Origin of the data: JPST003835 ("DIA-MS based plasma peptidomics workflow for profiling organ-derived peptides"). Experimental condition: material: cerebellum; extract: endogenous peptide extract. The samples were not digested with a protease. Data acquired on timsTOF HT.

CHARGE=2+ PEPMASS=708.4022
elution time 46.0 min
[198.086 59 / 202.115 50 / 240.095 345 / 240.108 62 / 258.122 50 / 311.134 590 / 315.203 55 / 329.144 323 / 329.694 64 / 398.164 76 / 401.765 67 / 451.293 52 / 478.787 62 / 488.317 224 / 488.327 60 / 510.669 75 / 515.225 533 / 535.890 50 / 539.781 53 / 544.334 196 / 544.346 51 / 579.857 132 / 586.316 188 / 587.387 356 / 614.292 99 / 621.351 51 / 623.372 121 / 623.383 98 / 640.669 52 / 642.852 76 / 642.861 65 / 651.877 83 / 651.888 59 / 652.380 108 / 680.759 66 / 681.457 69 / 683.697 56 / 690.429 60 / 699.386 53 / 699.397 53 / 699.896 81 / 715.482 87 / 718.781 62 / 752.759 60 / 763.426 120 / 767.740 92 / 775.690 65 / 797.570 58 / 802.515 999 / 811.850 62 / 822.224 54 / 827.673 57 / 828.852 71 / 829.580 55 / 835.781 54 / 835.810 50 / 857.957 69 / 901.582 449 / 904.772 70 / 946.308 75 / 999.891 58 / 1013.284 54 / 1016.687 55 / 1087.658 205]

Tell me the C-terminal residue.
L/I (leucine or isoleucine).

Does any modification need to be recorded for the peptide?
Yes, this peptide has acetylation on the N-terminus.

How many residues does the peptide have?
It has 13 residues.

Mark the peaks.
240.095 [b3-H2O], 258.122 [internal AW], 311.134 [b4-H2O], 315.203 [internal VSK], 329.144 [b4], 401.765 [y7^2], 451.293 [y8^2], 488.317 [y4], 515.225 [b5], 544.334 [y9^2], 579.857 [y10^2], 586.316 [b11^2], 587.387 [y5], 614.292 [b6], 623.372 [y11^2], 642.861 [b12^2], 651.877 [y12^2], 652.380 [y12^2 M+1], 699.397 [precursor-H2O^2], 699.896 [precursor-NH3^2], 715.482 [y6], 802.515 [y7], 901.582 [y8], 1087.658 [y9]

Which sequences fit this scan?
* [+42.0106]-AGSAWVSKVSRLL | 0.99

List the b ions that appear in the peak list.
b4, b5, b6, b11 and b12.

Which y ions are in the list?
y4, y5, y6, y7, y8, y9, y10, y11 and y12.

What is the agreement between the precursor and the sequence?
Error in ppm: -2.4 (calculated m/z 708.4039).